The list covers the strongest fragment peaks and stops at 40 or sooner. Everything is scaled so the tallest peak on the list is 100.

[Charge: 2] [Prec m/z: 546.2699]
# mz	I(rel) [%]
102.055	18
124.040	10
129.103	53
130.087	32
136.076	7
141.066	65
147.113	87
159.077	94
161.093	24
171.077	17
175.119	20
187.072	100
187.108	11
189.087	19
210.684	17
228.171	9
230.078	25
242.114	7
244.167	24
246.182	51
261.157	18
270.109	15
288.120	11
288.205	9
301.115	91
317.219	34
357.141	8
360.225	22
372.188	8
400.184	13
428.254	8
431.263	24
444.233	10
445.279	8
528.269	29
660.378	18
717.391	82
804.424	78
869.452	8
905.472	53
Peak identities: 187.072 = b2, 159.077 = a2, 147.113 = y1, 717.391 = y7, 804.424 = y8, 905.472 = y9, 129.103 = y1-H2O, 246.182 = y2, 317.219 = y3, 130.087 = y1-NH3, 161.093 = TS-CO internal, 189.087 = TS internal, 102.055 = Imm-E, 171.077 = TS-H2O internal, 270.109 = b3-H2O, 288.120 = b3, 444.233 = y9-H2O++, 228.171 = y2-H2O, 445.279 = y4, 428.254 = y4-NH3, 357.141 = b4-H2O
Matches:
1. GETSGNTQAVK - almost certain, 99%
Bond coverage: 7 of 10 | Neutral mass: 1090.525 Da | Order not fixed by the main ion series: G1-E2, G5-T7

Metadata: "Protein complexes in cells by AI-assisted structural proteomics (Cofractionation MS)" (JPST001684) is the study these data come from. Material from Bacillus subtilis subsp. subtilis str. 168 was analysed. Conditions of this sample: strain: 168. Peptides were generated by digestion with trypsin. What were the spectra measured on? Q Exactive.